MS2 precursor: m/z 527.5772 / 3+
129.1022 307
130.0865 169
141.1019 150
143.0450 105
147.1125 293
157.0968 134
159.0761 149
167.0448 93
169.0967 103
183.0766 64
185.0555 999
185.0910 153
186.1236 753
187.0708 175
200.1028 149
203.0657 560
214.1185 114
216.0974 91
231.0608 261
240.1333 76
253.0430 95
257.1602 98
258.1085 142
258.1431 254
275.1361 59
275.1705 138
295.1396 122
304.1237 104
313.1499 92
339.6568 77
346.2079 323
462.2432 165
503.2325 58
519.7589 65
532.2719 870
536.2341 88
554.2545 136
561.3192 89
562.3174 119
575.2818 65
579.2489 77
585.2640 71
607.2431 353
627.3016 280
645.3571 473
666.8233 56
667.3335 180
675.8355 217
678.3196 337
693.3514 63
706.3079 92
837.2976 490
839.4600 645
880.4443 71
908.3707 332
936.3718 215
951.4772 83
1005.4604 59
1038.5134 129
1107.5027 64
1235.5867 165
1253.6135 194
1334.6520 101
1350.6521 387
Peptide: unknown
Observed mass: 1579.710 Da

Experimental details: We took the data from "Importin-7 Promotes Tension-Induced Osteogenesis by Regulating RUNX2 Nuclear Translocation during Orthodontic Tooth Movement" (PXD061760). The sample analysed here came from Rattus norvegicus. The sample: material: bone marrow mesenchymal stem cells (lysate); pull-down: anti-IPO7 antibody; extract: immunoprecipitate. The peptides result from digestion with trypsin. Spectra were acquired on Q Exactive. Fragment m/z values are singly charged equivalents where a charge could be assigned, and as recorded otherwise.